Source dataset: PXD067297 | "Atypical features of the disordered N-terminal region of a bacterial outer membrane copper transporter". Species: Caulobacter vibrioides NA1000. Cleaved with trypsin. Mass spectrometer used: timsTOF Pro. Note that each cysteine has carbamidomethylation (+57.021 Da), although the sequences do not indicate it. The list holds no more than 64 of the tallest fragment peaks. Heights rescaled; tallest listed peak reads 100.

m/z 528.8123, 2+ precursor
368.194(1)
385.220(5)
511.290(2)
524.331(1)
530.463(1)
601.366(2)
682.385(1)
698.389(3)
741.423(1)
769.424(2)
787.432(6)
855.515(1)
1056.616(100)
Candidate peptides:
- LRDALEAIR, high, 90%
PTMs: none; Calculated monoisotopic mass: 1055.6087 Da; Precursor error: +1.2 ppm; Backbone bonds with an ion: 5 of 8; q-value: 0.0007; Protein match: Chromosome partitioning protein ParA (parA, B8GW31); Organism: Caulobacter vibrioides; Residues whose order the peaks leave open: L1-R2, L5-E6, I8-R9
Annotated peaks: 601.366 y5, 787.432 y7, 385.220 b3, 698.389 b6, 769.424 b7, 368.194 b3-NH3, 741.423 a7, 1056.616 precursor